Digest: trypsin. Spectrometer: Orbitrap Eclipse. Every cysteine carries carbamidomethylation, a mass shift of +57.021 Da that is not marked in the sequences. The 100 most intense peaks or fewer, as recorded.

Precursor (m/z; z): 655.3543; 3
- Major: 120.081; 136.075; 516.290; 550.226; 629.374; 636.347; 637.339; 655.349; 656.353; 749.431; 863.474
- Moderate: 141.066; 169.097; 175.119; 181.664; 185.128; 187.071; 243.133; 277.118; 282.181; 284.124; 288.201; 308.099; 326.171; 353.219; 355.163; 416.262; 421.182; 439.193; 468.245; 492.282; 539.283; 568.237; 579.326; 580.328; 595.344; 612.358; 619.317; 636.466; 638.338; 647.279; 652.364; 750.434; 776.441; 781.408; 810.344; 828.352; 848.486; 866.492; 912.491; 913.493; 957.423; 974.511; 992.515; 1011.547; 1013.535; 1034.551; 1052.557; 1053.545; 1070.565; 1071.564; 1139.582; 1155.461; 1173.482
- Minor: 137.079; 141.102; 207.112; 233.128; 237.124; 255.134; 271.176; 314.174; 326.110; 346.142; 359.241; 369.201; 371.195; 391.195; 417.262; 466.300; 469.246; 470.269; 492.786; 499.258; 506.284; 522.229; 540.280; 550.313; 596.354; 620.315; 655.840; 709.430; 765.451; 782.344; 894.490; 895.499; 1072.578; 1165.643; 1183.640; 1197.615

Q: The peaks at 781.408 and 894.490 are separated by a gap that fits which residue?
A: Spacing 113.082 -> leucine or isoleucine (L/I), residue mass 113.084.

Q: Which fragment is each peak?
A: y1 = 175.119, y2 = 288.201, y3 = 359.241, y4 = 416.262, y5 = 579.326, y6 = 636.347, y7 = 749.431, y8 = 912.491, y9 = 1013.535, y10 = 1070.565, y11 = 1183.640, b2 = 187.071, b3 = 284.124, b4 = 355.163, b5 = 468.245, b6 = 539.283, b7 = 652.364, b8 = 781.408, b9 = 894.490, b11 = 1052.557, y2-NH3 = 271.176, y6-NH3 = 619.317, y10-NH3 = 1053.545, y11-H2O = 1165.643, b11-H2O = 1034.551, b12-H2O = 1197.615, a9 = 866.492, parent+++ = 655.349, internal PAL = 282.181, internal PALA = 353.219, internal LGYG = 391.195, internal PALAL = 466.300, internal PALALE = 595.344, imm(Y) = 136.075, imm(Y) M+1 = 137.079, y4 M+1 = 417.262, b5 M+1 = 469.246, y5 M+1 = 580.328, y6-NH3 M+1 = 620.315, y7 M+1 = 750.434, b9 M+1 = 895.499, y8 M+1 = 913.493, y10 M+1 = 1071.564

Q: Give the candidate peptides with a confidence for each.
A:
* ADPALALELGTYLGYGALR (prob. 0.99)

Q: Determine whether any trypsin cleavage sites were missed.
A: Missed cleavages: none.

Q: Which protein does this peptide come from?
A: Probable O-methyltransferase Rv1703c (Rv1703c, L0TAD5), residues 70 to 88.